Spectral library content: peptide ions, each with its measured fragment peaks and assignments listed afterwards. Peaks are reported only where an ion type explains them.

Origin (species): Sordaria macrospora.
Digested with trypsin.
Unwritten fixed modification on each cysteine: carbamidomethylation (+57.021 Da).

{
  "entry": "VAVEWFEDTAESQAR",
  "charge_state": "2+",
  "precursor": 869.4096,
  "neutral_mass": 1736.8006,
  "peaks": [[120.078,7,"immonium F"],[143.118,9,"a2"],[159.091,10,"immonium W"],[171.113,29,"b2"],[175.119,7,"y1"],[201.123,4,"internal VE-CO"],[229.117,10,"internal VE"],[246.154,3,"y2"],[270.181,19,"b3"],[277.119,3,"internal FE"],[288.134,4,"internal EW-CO"],[298.118,4,"internal EW-H2O"],[300.154,10,"internal AVE"],[316.129,5,"internal EW"],[371.229,5,"a4"],[374.215,3,"y3"],[397.185,3,"internal VEW-H2O"],[399.225,13,"b4"],[415.198,8,"internal VEW"],[445.188,3,"internal EWF-H2O"],[461.246,17,"y4"],[463.197,3,"internal EWF"],[486.233,10,"internal AVEW"],[557.305,4,"a5"],[585.309,6,"b5"],[590.288,12,"y5"],[661.328,14,"y6"],[732.368,3,"b6"],[762.376,31,"y7"],[877.401,36,"y8"],[988.435,8,"y9-H2O"],[1006.444,62,"y9"],[1153.509,100,"y10"],[1339.595,69,"y11"],[1468.637,31,"y12"],[1567.688,5,"y13"]]
}
Match confidence: high

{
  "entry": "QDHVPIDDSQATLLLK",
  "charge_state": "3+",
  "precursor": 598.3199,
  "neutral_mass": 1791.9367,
  "peaks": [[129.102,15,"y1-H2O"],[130.086,12,"y1-NH3"],[147.112,24,"y1"],[183.148,12,"internal PI-CO"],[185.056,7,"internal DS-H2O"],[203.066,9,"internal DS"],[209.139,5,"internal HV-CO"],[211.144,3,"internal PI"],[215.138,7,"internal TL"],[216.097,11,"a2"],[227.174,5,"internal LL"],[231.060,9,"internal DD"],[237.134,10,"internal HV"],[260.196,26,"y2"],[268.166,13,"internal ATL-H2O"],[286.175,7,"internal ATL"],[289.138,8,"b5^2+"],[326.169,12,"internal PID"],[328.222,11,"internal TLL"],[363.141,19,"b3-H2O"],[364.124,21,"b3-NH3"],[373.280,21,"y3"],[381.152,34,"b3"],[399.260,12,"internal ATLL"],[441.197,12,"internal PIDD"],[452.225,12,"a4"],[460.709,5,"b8^2+"],[462.208,31,"b4-H2O"],[463.193,43,"b4-NH3"],[480.219,63,"b4"],[486.363,14,"y4"],[504.221,7,"b9^2+"],[560.245,7,"b5-NH3"],[577.274,17,"b5"],[587.412,39,"y5"],[640.432,6,"y6-H2O"],[658.449,100,"y6"],[672.340,6,"b6-H2O"],[673.328,14,"b6-NH3"],[690.358,14,"b6"],[769.480,27,"y7-NH3"],[786.510,23,"y7"],[787.366,4,"b7-H2O"],[788.353,7,"b7-NH3"],[805.375,6,"b7"],[873.538,15,"y8"],[902.396,9,"b8-H2O"],[903.377,8,"b8-NH3"],[920.412,12,"b8"],[988.571,11,"y9"],[989.423,13,"b9-H2O"],[1007.431,8,"b9"],[1085.563,6,"y10-H2O"],[1103.600,13,"y10"]]
}
Match confidence: high

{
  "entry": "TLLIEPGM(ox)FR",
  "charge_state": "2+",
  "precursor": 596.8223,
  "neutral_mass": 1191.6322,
  "peaks": [[86.097,100,"immonium L/I"],[120.081,22,"immonium F"],[175.118,11,"y1"],[187.144,87,"a2"],[197.128,2,"b2-H2O"],[199.181,38,"internal LL-CO"],[215.139,93,"b2"],[227.103,3,"internal EP"],[227.175,20,"internal LL"],[243.133,5,"internal IE"],[284.123,7,"internal EPG"],[310.210,3,"b3-H2O"],[312.154,3,"y5^2+"],[328.223,39,"b3"],[559.300,63,"y5-CH4SO"],[623.296,83,"y5"],[688.337,27,"y6-CH4SO"],[752.339,48,"y6"],[801.425,30,"y7-CH4SO"],[865.426,40,"y7"],[914.512,34,"y8-CH4SO"],[978.504,25,"y8"]]
}
Match confidence: high

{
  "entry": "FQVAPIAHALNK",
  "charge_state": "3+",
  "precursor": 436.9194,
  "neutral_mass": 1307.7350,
  "peaks": [[101.070,1,"immonium Q"],[110.072,4,"immonium H"],[120.081,100,"immonium F"],[129.102,10,"y1-H2O"],[130.086,4,"y1-NH3"],[141.102,3,"internal AP-CO"],[143.118,9,"internal VA-CO"],[147.113,6,"y1"],[169.097,3,"internal AP"],[171.113,6,"internal VA"],[183.149,19,"internal PI-CO"],[200.140,4,"internal QV-CO"],[209.105,4,"internal AH"],[211.144,6,"internal PI"],[228.135,2,"internal QV"],[244.130,2,"y2-NH3"],[248.140,2,"a2"],[259.108,10,"b2-NH3"],[261.156,5,"y2"],[276.134,22,"b2"],[280.141,3,"internal AHA"],[282.180,4,"internal API"],[291.673,3,"y5^2+"],[299.173,1,"internal QVA"],[322.188,2,"internal IAH"],[327.192,2,"y6^2+"],[374.239,4,"y3"],[375.204,3,"b3"],[383.734,4,"y7^2+"],[393.223,4,"internal IAHA"],[419.242,2,"internal PIAH"],[445.277,8,"y4"],[490.278,8,"internal PIAHA"],[582.337,11,"y5"],[603.362,5,"internal PIAHAL"],[636.344,2,"y6-NH3"],[653.373,32,"y6"],[766.458,10,"y7"],[863.513,84,"y8"],[934.553,15,"y9"],[1144.653,4,"y11-NH3"]]
}
Match confidence: high

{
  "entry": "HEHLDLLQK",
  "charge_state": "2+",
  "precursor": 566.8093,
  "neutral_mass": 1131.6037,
  "peaks": [[84.044,17,"immonium E-H2O"],[84.081,27,"immonium K-NH3"],[86.097,58,"immonium L/I"],[101.071,28,"immonium Q"],[110.072,88,"immonium H"],[129.102,66,"y1-H2O"],[130.086,26,"y1-NH3"],[147.113,41,"y1"],[239.114,39,"a2"],[242.149,7,"internal LQ"],[249.098,35,"b2-H2O"],[251.150,10,"internal HL"],[257.161,32,"y2-H2O"],[258.145,54,"y2-NH3"],[267.108,100,"b2"],[275.171,27,"y2"],[316.641,18,"b5^2+"],[342.203,5,"internal LDL"],[366.177,18,"internal HLD"],[373.183,23,"b6^2+"],[386.156,34,"b3-H2O"],[388.251,14,"y3"],[404.166,10,"b3"],[429.728,5,"b7^2+"],[479.261,16,"internal HLDL"],[495.218,8,"internal EHLD"],[498.282,3,"y8^2+"],[501.341,26,"y4"],[517.251,9,"b4"],[614.267,6,"b5-H2O"],[616.365,18,"y5"],[632.278,47,"b5"],[717.365,13,"a6"],[727.351,11,"b6-H2O"],[729.451,29,"y6"],[745.362,77,"b6"],[830.447,13,"a7"],[858.444,56,"b7"],[866.511,73,"y7"],[986.492,13,"b8"],[995.545,16,"y8"]]
}
Match confidence: high